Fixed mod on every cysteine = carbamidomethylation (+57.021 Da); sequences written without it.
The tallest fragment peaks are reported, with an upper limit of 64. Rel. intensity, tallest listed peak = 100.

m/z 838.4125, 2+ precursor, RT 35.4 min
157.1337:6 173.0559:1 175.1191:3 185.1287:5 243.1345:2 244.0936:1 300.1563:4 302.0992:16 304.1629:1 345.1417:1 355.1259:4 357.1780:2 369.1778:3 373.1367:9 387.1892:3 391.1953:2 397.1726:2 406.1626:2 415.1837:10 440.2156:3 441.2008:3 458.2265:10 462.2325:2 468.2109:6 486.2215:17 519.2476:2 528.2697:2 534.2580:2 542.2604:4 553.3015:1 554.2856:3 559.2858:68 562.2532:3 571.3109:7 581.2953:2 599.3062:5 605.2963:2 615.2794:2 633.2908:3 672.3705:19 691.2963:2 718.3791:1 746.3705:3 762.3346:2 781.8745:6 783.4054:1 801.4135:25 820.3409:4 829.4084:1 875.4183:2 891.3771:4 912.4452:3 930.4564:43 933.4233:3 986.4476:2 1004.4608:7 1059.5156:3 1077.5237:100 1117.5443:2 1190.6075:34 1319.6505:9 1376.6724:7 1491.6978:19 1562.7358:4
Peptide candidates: {"IAN[+0.9840]GEIFEQ[+0.9840]IPASER": "secure"}
Mods: deamidation on N3 and deamidation on Q9 | Theoretical neutral mass: 1674.8101 Da | Explained intensity: 90% | Backbone bonds with an ion: 14 of 14 | Source protein: Lipoprotein LprG (FEAC_11590, A0A0D8FUR9) | Position in protein: 113-127 | Organism: Ferrimicrobium acidiphilum
Annotated peaks: 157.1337: a2; 173.0559: internal-N[+0.9840]G; 175.1191: y1; 185.1287: b2; 243.1345: internal-EI; 244.0936: internal-AN[+0.9840]G; 300.1563: b3; 302.0992: internal-N[+0.9840]GE; 304.1629: y2; 357.1780: b4; 373.1367: internal-AN[+0.9840]GE; 391.1953: y3; 406.1626: internal-FEQ[+0.9840]; 415.1837: internal-N[+0.9840]GEI; 458.2265: a5; 462.2325: y4; 468.2109: b5-H2O; 486.2215: b5; 519.2476: internal-EIFE; 542.2604: y5-NH3; 559.2858: y5; 571.3109: a6; 581.2953: b6-H2O; 599.3062: b6; 672.3705: y6; 718.3791: a7; 746.3705: b7; 781.8745: y14²⁺; 783.4054: y7-H2O; 801.4135: y7; 829.4084: prec-H2O²⁺; 875.4183: b8; 912.4452: y8-H2O; 930.4564: y8; 986.4476: b9-H2O; 1004.4608: b9; 1059.5156: y9-H2O; 1077.5237: y9; 1117.5443: b10; 1190.6075: y10; 1319.6505: y11; 1376.6724: y12; 1491.6978: y13; 1562.7358: y14

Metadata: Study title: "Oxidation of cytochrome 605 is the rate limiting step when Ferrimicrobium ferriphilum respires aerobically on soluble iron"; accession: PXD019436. The sample originates from Ferrimicrobium acidiphilum DSM 19497. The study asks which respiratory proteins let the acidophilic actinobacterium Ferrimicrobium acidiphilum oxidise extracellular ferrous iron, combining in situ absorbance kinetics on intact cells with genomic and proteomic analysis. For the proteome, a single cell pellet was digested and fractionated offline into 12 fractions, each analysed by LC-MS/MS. The sample: strain: DSM 19497; material: cells. Enzyme used for proteolysis: trypsin. Fragment spectra were generated by HCD and measured on Orbitrap Fusion.